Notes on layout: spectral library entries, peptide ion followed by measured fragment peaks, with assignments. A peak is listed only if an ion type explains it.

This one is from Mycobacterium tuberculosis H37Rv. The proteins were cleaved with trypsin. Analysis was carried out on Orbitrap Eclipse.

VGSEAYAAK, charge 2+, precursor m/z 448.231
> 129.102 362 a2
> 136.075 668 Y immonium
> 147.112 225 y1
> 157.097 202 b2
> 218.150 194 y2
> 289.187 148 y3
> 452.251 222 y4
> 523.288 340 y5
> 739.363 315 y7
> 796.385 999 y8
Confidence: near certain, 99%

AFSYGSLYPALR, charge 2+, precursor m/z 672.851
> 120.081 476 F immonium
> 136.076 356 Y immonium
> 157.133 133 internal AL-CO
> 175.119 573 y1
> 185.129 126 internal AL
> 191.118 527 a2
> 219.113 259 b2
> 235.110 98 internal FS
> 288.135 127 b3-H2O
> 306.146 129 b3
> 359.240 97 y3
> 439.268 156 y4-NH3
> 456.294 486 y4
> 619.358 449 y5
> 732.445 286 y6
> 801.465 454 y7-H2O
> 819.476 320 y7
> 876.495 999 y8
> 1039.560 248 y9
> 1126.590 544 y10
Confidence: near certain, 99%